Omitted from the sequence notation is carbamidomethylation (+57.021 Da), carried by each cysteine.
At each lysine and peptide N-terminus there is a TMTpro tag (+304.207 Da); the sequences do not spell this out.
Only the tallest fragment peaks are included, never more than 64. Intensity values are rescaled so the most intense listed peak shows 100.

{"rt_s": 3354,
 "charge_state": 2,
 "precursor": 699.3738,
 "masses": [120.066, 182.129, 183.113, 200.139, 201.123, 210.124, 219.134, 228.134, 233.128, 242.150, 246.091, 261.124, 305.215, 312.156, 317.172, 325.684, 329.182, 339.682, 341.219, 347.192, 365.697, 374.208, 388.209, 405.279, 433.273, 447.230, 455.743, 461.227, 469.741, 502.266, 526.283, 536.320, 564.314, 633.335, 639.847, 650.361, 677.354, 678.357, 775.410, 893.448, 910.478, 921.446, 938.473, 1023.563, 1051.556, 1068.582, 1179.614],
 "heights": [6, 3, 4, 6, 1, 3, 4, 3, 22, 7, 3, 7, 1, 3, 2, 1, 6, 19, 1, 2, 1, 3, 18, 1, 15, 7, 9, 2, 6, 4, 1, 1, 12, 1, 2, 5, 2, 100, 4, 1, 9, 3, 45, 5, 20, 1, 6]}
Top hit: QMNPYIQVT
Conf.: high, 99%
Close rivals: none
Cleavages seen: 8 of 8
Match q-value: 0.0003
From protein: Ubiquitin-like modifier-activating enzyme 1 (Uba1, Q02053)
Residues the ladder does not order: none
Fragment assignments: 120.066 -> y1, 200.139 -> internal QV-CO, 201.123 -> y2-H2O, 219.134 -> y2, 228.134 -> internal QV, 233.128 -> internal PY-CO, 242.150 -> internal IQ, 246.091 -> internal MN, 261.124 -> internal PY, 305.215 -> whole tag, 329.182 -> y3-H2O, 341.219 -> internal IQV, 347.192 -> y3, 374.208 -> internal PYI, 405.279 -> a1, 433.273 -> b1, 502.266 -> internal PYIQ, 536.320 -> a2, 564.314 -> b2, 650.361 -> a3, 678.357 -> b3, 775.410 -> b4, 910.478 -> a5, 921.446 -> b5-NH3, 938.473 -> b5, 1023.563 -> a6, 1051.556 -> b6, 1179.614 -> b7

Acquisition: The biological source of the sample is Mus musculus. Experimental condition: extract: streptavidin-enriched biotinylated proteins; fraction: fraction 6. Enzyme used for proteolysis: trypsin. Fragment ions were generated by HCD.